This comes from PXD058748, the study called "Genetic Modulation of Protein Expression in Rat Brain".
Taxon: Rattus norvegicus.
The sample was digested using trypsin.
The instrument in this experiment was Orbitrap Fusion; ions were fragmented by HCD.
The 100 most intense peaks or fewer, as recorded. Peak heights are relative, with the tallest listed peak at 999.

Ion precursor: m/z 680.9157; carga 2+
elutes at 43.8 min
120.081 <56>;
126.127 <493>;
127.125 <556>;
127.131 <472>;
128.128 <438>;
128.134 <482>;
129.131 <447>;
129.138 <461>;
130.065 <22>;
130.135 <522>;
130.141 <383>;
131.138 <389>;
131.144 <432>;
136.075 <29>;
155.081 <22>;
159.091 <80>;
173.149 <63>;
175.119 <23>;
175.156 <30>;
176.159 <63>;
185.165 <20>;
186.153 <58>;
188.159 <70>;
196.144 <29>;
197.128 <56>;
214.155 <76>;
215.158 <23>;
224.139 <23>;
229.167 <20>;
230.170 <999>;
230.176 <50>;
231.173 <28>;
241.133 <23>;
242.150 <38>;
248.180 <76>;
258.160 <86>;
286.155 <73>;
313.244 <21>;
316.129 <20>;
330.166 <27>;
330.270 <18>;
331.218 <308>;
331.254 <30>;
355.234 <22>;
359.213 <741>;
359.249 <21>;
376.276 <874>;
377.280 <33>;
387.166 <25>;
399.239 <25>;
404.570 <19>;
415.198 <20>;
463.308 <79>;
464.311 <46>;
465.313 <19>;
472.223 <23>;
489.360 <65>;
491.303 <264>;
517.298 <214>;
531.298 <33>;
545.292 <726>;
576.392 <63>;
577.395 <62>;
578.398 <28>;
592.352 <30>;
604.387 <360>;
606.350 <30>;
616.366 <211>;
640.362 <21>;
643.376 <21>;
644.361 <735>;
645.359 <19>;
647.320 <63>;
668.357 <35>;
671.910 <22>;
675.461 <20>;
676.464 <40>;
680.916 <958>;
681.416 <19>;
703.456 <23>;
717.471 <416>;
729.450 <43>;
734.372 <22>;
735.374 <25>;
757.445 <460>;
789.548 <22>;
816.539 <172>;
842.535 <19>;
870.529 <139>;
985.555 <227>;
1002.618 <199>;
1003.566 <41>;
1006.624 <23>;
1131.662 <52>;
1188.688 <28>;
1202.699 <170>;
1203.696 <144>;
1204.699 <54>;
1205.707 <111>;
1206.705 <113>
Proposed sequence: (tmt)-EWVIIDK(tmt) - moderate; else (tmt)-EWVLLDK(tmt) - very low
Observed mass: 1359.817 Da
Annotation for the leading candidate: 230.170 (tag ion); 680.916 (precursor++); 376.276 (y1); 359.213 (b1); 644.361 (b3); 545.292 (b2); 127.125 (reporter); 130.135 (reporter); 126.127 (reporter); 128.134 (reporter); 127.131 (reporter); 129.138 (reporter); 757.445 (b4); 129.131 (reporter); 128.128 (reporter); 131.144 (reporter); 717.471 (y4); 131.138 (reporter); 130.141 (reporter); 604.387 (y3); 331.218 (a1); 491.303 (y2); 985.555 (b6); 517.298 (a2); 616.366 (a3); 1002.618 (y6); 816.539 (y5); 870.529 (b5); 258.160 (int. WV-CO); 159.091 (W immonium); 286.155 (int. WV); 729.450 (a4); 377.280 (y1 13C); 231.173 (tag ion 13C); 399.239 (int. WVI); 671.910 (precursor-H2O++); 359.249 (y1-NH3); 681.416 (precursor++ 13C); 842.535 (a5); 645.359 (b3 13C)